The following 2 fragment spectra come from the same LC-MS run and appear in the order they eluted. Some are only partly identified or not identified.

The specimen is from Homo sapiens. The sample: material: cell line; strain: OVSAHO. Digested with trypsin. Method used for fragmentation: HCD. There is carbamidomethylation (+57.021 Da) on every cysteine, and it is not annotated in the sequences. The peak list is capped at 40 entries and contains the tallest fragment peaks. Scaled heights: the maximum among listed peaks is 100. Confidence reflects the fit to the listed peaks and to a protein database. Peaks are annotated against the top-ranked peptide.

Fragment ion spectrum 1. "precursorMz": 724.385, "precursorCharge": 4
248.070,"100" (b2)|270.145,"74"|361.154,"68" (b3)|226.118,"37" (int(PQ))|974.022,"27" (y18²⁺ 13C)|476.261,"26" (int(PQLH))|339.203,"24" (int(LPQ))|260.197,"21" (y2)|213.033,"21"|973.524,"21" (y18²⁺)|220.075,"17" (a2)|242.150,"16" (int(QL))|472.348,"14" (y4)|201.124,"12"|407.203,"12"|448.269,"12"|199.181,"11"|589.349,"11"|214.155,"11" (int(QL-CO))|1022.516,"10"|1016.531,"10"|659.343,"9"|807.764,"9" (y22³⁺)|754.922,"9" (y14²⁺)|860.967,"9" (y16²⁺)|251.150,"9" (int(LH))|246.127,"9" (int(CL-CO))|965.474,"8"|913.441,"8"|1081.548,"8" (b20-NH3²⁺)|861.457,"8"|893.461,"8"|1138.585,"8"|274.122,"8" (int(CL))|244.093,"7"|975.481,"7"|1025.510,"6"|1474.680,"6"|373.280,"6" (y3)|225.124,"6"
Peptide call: SCLLPQLHPQPDSGPQGRLPEDVLLK (probable, 90%)
Explained intensity: 64%
Cleavages seen: 9 of 25
Protein's organism: Homo sapiens

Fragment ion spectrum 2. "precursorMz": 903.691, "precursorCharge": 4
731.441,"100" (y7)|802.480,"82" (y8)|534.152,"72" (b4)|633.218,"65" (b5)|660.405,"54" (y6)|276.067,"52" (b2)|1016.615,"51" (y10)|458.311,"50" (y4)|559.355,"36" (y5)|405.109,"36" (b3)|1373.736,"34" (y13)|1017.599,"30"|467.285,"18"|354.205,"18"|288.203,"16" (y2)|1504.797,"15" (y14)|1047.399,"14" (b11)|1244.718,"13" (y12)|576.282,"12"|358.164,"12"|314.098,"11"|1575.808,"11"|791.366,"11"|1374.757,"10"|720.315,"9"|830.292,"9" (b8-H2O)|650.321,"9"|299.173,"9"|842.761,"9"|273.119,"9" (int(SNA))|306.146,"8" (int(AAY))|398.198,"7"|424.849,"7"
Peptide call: DCEEVGSAGAAYAAAALGVSNAAMEDLLTAATTGILR selected as M+1 (likely, 80%) or DCEEVGSAGAAYAAAALGVSN(+0.98)AAMEDLLTAATTGILR (unlikely, 5%)
Protein's organism: Homo sapiens